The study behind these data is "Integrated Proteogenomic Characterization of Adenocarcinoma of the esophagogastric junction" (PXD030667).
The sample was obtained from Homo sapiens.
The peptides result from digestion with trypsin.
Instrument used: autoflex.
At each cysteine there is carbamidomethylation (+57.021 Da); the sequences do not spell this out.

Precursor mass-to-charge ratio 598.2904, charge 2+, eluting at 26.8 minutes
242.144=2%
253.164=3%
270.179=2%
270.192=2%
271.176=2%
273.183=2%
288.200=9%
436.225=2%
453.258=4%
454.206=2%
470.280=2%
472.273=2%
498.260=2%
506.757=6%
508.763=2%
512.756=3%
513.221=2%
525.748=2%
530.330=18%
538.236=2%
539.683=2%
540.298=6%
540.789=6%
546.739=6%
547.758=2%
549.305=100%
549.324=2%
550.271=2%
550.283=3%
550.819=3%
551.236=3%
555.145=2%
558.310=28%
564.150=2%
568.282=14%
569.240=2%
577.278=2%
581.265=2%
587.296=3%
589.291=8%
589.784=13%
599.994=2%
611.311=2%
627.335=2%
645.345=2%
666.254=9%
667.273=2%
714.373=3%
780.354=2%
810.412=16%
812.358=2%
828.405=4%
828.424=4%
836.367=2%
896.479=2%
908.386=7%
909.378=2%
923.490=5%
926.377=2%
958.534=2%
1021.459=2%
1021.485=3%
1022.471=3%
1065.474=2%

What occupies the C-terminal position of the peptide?
It is arginine (R).

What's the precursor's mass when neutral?
Take the m/z, subtract 1.00728, multiply what remains by 2, and you get 1194.566 Da.

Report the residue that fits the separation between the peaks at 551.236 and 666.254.
The match is aspartate (D): gap 115.018, residue mass 115.027.

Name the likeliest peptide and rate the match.
LRNS[Phospho]DIELR
ID confidence: 99%

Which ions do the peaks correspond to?
549.305 (precursor-H3PO4++) | 530.330 (y4) | 810.412 (b7-H3PO4) | 568.282 (b5-H3PO4) | 589.784 (precursor-NH3++) | 288.200 (y2) | 666.254 (b5) | 589.291 (precursor-H2O++) | 908.386 (b7) | 923.490 (b8-H3PO4) | 828.424 (y7-H3PO4) | 453.258 (b4-H3PO4) | 714.373 (y6-H3PO4) | 253.164 (b2-NH3) | 551.236 (b4) | 1022.471 (b8 isotope) | 812.358 (y6) | 1065.474 (y8-NH3) | 627.335 (y5-H2O) | 909.378 (y7-NH3) | 271.176 (y2-NH3) | 1021.459 (b8) | 645.345 (y5) | 270.192 (b2)

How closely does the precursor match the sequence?
Using the theoretical m/z of 598.2952, one obtains an error of -8.0 ppm.

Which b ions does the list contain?
b2, b4, b5, b7 and b8.

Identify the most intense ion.
For m/z 549.305, the assignment is precursor-H3PO4++: the whole peptide after loss of phosphoric acid.

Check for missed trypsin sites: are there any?
Count: 1. Location: after R2.